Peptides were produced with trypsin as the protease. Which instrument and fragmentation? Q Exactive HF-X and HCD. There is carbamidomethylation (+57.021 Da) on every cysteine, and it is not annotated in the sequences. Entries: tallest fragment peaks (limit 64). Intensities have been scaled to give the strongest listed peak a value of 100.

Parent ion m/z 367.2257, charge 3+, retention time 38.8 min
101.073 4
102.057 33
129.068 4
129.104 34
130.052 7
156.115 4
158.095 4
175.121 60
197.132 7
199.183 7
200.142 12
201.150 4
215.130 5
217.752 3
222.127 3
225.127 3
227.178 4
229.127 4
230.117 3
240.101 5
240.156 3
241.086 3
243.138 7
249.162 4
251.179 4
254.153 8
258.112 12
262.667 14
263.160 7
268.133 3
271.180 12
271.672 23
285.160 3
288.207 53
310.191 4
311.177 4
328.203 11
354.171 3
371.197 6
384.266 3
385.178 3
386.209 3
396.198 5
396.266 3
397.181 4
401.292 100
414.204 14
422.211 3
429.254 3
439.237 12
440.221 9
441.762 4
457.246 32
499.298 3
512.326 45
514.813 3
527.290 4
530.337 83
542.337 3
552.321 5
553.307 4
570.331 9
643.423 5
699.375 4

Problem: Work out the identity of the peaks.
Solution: y1 at 175.121, y2 at 288.207, y3 at 401.292, y3²⁺ at 201.150, y4 at 530.337, y5 at 643.423, y8²⁺ at 514.813, b2 at 200.142, b3 at 328.203, b4 at 457.246, b4²⁺ at 229.127, b5 at 570.331, b6 at 699.375, y1-NH3 at 158.095, y2-NH3 at 271.180, y3-NH3 at 384.266, y4-H2O at 512.326, y7-H2O²⁺ at 441.762, b3-H2O at 310.191, b3-NH3 at 311.177, b4-H2O at 439.237, b4-NH3 at 440.221, b5-H2O at 552.321, b5-NH3 at 553.307, a4 at 429.254, a5 at 542.337, internal LI-CO at 199.183, internal EL-H2O at 225.127, internal LI at 227.178, internal QE-CO at 230.117, internal QE-H2O at 240.101, internal EL at 243.138, internal QE at 258.112, internal QEL at 371.197, internal KQE at 386.209, imm. Q at 101.073, imm. E at 102.057

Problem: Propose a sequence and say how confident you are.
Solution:
#1 AKQELELIR 99%

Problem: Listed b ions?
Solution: b2, b3, b4, b5 and b6.